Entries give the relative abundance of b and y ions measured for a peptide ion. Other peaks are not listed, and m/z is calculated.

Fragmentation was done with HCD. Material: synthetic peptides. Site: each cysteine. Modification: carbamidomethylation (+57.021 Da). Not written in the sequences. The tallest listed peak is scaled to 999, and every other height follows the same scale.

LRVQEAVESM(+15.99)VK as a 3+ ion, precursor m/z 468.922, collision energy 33
626.362:999 <b5>,
697.399:680 <b6>,
609.291:611 <y5>,
497.319:378 <b4>,
480.249:335 <y4>,
708.360:290 <y6>,
270.192:146 <b2>,
246.181:136 <y2>,
147.113:134 <y1>,
313.685:110 <b5 2+>,
369.261:87 <b3>,
796.468:84 <b7>,
393.217:71 <y3>,
249.163:64 <b4 2+>,
349.203:53 <b6 2+>,
779.397:51 <y7>,
354.683:21 <y6 2+>,
463.259:13 <b8 2+>

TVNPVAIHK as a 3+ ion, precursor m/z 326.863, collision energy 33
284.172:999 <y2>,
468.293:729 <y4>,
201.123:623 <b2>,
315.166:553 <b3>,
147.113:400 <y1>,
397.256:211 <y3>,
567.361:206 <y5>,
664.414:193 <y6>,
332.711:100 <y6 2+>,
412.219:97 <b4>,
439.266:78 <y8 2+>

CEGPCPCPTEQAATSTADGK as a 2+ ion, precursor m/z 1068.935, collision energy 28
924.399:999 <y18 2+>,
895.888:449 <y17 2+>,
1276.602:418 <y13>,
1533.685:382 <y15>,
604.185:259 <b5>,
861.269:243 <b7>,
578.278:204 <y6>,
679.326:148 <y7>,
750.363:141 <y8>,
204.134:133 <y2>,
491.246:133 <y5>,
949.458:125 <y10>,
319.161:111 <y3>,
767.346:89 <y15 2+>,
1188.412:78 <b10>

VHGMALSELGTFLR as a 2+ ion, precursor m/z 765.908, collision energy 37
1294.682:999 <y12>,
237.135:723 <b2>,
294.156:307 <b3>,
922.499:302 <y8>,
175.119:258 <y1>,
1035.583:257 <y9>,
1106.620:236 <y10>,
1237.661:183 <y11>,
716.374:149 <y13 2+>,
706.425:131 <y6>,
835.467:109 <y7>

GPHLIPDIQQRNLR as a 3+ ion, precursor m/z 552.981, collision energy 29
683.402:999 <y11 2+>,
626.860:822 <y10 2+>,
464.278:817 <y7 2+>,
570.318:727 <y9 2+>,
405.224:362 <b4>,
751.931:332 <y12 2+>,
292.140:329 <b3>,
518.309:253 <b5>,
175.119:231 <y1>,
155.081:218 <b2>,
730.388:178 <b7>,
628.349:137 <b11 2+>,
288.203:93 <y2>,
685.370:83 <b12 2+>

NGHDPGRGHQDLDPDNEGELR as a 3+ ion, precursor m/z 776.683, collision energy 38
929.432:999 <y8>,
952.946:426 <y17 2+>,
717.353:272 <y6>,
424.158:223 <b4>,
288.203:163 <y2>,
175.119:131 <y1>,
474.267:129 <y4>,
309.131:100 <b3>,
832.380:84 <y7>,
586.253:75 <b11 2+>,
1044.459:72 <y9>,
465.220:58 <y8 2+>,
1157.543:57 <y10>,
700.309:55 <b13 2+>,
863.370:49 <b16 2+>,
603.310:49 <y5>,
1010.459:22 <y18 2+>,
1272.570:19 <y11>,
928.413:18 <b9>,
464.710:15 <b9 2+>

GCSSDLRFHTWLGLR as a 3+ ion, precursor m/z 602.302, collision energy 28
794.423:999 <y13 2+>,
649.878:275 <y10 2+>,
750.907:225 <y12 2+>,
218.059:185 <b2>,
593.336:185 <y9 2+>,
745.436:111 <y6>,
644.388:109 <y5>,
530.735:108 <b9 2+>,
707.391:94 <y11 2+>,
581.259:82 <b10 2+>,
458.309:74 <y4>,
175.119:61 <y1>,
345.224:41 <y3>,
1060.463:20 <b9>,
305.091:15 <b3>,
759.351:14 <b13 2+>,
441.751:14 <y7 2+>,
923.404:14 <b8>,
515.285:13 <y8 2+>,
674.299:13 <b11 2+>,
1029.563:12 <y8>,
507.150:10 <b5>,
882.494:9 <y7>

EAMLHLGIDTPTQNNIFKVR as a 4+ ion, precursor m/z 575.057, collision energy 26
608.844:999 <y10 2+>,
406.231:429 <y10 3+>,
560.317:181 <y9 2+>,
716.881:151 <y12 2+>,
659.367:148 <y11 2+>,
549.351:84 <y4>,
699.714:80 <y18 3+>,
509.793:72 <y8 2+>,
618.339:53 <y16 3+>,
439.914:48 <y11 3+>,
708.370:43 <b19 3+>,
723.393:31 <y19 3+>,
175.119:30 <y1>,
890.521:30 <y7>,
402.282:27 <y3>,
801.934:27 <y14 2+>,
445.764:24 <y7 2+>,
656.034:23 <y17 3+>,
201.087:22 <b2>,
1018.579:21 <y8>,
274.187:20 <y2>,
776.478:18 <y6>,
980.487:18 <b9>,
695.354:9 <b6>,
662.435:9 <y5>,
865.460:8 <b8>,
1081.535:7 <b10>

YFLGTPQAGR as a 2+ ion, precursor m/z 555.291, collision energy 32
799.442:999 <y8>,
686.358:924 <y7>,
311.139:566 <b2>,
528.289:536 <y5>,
175.119:384 <y1>,
629.337:122 <y6>,
315.172:75 <y6 2+>,
946.510:66 <y9>,
264.648:62 <y5 2+>

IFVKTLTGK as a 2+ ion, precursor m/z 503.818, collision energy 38
647.409:999 <y6>,
519.314:854 <y5>,
746.477:772 <y7>,
261.160:739 <b2>,
305.182:608 <y3>,
204.134:412 <y2>,
893.545:335 <y8>,
418.266:333 <y4>,
147.113:318 <y1>,
447.276:303 <y8 2+>,
589.371:111 <b5>,
373.742:102 <y7 2+>,
324.208:82 <y6 2+>,
702.455:41 <b6>,
360.228:38 <b3>,
488.323:17 <b4>